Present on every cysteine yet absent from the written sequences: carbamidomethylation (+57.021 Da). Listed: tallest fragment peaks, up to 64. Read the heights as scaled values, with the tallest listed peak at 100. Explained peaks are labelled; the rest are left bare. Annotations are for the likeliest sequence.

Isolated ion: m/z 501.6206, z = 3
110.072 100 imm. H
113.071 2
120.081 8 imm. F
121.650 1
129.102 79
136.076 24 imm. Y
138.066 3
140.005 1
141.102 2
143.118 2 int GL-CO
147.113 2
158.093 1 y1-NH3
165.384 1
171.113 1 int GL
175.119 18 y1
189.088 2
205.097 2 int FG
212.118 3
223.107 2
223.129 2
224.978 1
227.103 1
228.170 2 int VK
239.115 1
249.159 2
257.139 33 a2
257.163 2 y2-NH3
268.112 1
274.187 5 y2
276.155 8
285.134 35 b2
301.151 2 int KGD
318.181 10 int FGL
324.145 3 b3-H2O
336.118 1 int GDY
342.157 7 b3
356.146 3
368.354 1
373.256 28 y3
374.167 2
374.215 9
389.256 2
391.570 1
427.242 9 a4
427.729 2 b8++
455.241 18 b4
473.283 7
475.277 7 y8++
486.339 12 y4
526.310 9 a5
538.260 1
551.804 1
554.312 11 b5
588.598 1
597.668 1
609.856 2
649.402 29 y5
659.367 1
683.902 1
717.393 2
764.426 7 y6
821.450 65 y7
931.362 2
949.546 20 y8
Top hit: HFGLVKGDYIVVR
P(correct): 0.99
Mods: none
Monoisotopic mass: 1501.8405 Da
Mass error: -0.4 ppm
Explained intensity: 76%
Bonds covered: 11 of 12
Protein's organism: Nitrososphaera viennensis
Observed mass: 1501.840 Da

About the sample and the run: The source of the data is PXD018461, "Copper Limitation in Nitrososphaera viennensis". The sample material stems from Nitrososphaera viennensis EN76. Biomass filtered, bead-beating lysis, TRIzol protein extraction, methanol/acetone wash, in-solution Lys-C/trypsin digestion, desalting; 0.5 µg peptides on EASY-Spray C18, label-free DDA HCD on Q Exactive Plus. Protease: trypsin. The experiment used Q Exactive Plus as its mass spectrometer. Multiply charged fragments may be listed at their singly charged m/z, since the data were charge-deconvoluted.